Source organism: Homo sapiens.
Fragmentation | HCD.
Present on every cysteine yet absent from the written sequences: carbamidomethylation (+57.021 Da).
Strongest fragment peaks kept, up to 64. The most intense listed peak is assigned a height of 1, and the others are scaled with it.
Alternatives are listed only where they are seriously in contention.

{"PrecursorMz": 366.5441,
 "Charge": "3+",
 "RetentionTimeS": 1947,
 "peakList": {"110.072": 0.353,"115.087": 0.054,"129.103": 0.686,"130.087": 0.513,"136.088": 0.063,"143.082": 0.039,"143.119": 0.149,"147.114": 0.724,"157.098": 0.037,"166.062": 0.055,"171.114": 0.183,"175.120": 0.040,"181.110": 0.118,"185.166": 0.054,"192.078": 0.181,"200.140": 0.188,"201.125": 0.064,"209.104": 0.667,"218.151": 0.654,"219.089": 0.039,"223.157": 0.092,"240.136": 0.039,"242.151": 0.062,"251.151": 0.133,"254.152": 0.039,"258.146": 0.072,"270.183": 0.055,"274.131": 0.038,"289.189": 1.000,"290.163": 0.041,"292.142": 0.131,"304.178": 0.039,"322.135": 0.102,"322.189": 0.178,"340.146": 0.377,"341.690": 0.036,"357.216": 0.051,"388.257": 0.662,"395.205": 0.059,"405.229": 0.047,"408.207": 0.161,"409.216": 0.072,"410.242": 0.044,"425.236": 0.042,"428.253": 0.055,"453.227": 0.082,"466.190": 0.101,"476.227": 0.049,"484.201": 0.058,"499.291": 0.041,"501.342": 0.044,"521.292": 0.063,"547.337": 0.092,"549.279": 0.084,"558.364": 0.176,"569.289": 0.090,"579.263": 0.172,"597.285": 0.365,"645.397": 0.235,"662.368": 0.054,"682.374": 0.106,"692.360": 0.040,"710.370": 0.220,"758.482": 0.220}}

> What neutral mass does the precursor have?
1096.610 Da, found by subtracting 1.00728 from the m/z and multiplying the difference by 3.

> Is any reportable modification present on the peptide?
No, none to report.

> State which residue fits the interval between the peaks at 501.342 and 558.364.
gap=57.022; residue=glycine (G); residue mass=57.021

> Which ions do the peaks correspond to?
y1 147.114, y2 218.151, y3 289.189, y4 388.257, y5 501.342, y6 558.364, y7 645.397, y8 758.482, b3 340.146, b4 453.227, b6 597.285, b7 710.370, y1-H2O 129.103, y1-NH3 130.087, y2-H2O 200.140, y2-NH3 201.125, b3-H2O 322.135, b7-H2O 692.360, a4 425.236, a6 569.289, a7 682.374, internal-AA-CO 115.087, internal-AA 143.082, internal-GL-CO 143.119, internal-GL 171.114, internal-AH-CO 181.110, internal-AH 209.104, internal-HI-CO 223.157, internal-ISG-H2O 240.136, internal-VAA 242.151, internal-HI 251.151, internal-ISG 258.146, internal-GLV 270.183, internal-AHI 322.189, internal-SGLV 357.216, internal-HISG 395.205, H immonium 110.072

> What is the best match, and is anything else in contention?
MAHISGLVAAK
Certainty: confident, 99%

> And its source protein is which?
Serine hydroxymethyltransferase, mitochondrial (SHMT2, P34897), residues 252 to 262.

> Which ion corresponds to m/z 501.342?
At m/z 501.342 the ion is y5, which denotes the last 5 residues (LVAAK), charge 1+.

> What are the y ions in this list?
y1, y2, y3, y4, y5, y6, y7 and y8.